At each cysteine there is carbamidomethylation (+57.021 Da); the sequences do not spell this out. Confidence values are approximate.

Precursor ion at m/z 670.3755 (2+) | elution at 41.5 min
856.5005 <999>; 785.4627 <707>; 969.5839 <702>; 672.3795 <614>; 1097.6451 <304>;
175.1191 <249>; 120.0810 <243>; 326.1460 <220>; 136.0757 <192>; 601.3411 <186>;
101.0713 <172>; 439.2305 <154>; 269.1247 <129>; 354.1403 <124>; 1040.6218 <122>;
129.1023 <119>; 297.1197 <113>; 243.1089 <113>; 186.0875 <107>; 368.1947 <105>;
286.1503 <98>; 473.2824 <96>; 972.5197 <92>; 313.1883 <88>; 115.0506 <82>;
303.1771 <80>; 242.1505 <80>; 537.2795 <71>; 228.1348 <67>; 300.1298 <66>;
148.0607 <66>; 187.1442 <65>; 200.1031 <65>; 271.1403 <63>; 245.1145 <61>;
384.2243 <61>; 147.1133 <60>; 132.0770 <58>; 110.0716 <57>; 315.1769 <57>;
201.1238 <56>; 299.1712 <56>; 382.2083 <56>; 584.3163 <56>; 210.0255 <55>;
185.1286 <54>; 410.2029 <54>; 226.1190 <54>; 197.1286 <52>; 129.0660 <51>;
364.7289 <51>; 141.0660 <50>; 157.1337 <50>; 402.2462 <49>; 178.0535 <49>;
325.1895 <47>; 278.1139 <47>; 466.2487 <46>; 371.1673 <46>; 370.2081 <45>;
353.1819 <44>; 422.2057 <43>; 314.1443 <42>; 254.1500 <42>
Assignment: GGQGALALAQAVQR
Match confidence: 99%
Mods: none | Matched intensity: 69% | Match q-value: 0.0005 | Protein match: C-1-tetrahydrofolate synthase, cytoplasmic (Mthfd1, Q922D8) | Location: 791-804 | Taxon: Mus musculus | Measured neutral mass: 1338.736 Da | Specificity: one end was not made by the enzyme
Labelled peaks:
mz,ion
856.5005,y8
785.4627,y7
969.5839,y9
672.3795,y6
1097.6451,y11
175.1191,y1
601.3411,y5
101.0713,imm Q
354.1403,b5-NH3
1040.6218,y10
243.1089,b3
186.0875,internal GQ
286.1503,y2-NH3
473.2824,y4
313.1883,internal LAQ
115.0506,b2
303.1771,y2
242.1505,internal GAL
537.2795,b7-H2O
228.1348,internal VQ
300.1298,b4
200.1031,internal AQ
271.1403,internal AQA
384.2243,internal ALAQ
299.1712,internal QAV
584.3163,y5-NH3
185.1286,internal AL
129.0660,internal GA
157.1337,internal AL-CO
402.2462,y3
371.1673,b5
370.2081,internal QGAL
314.1443,internal GQGA

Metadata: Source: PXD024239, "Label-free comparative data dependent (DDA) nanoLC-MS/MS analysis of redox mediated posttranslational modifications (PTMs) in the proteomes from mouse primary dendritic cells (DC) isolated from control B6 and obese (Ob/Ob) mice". The sample derives from Mus musculus. For digestion, trypsin was used. Measured on Q Exactive HF.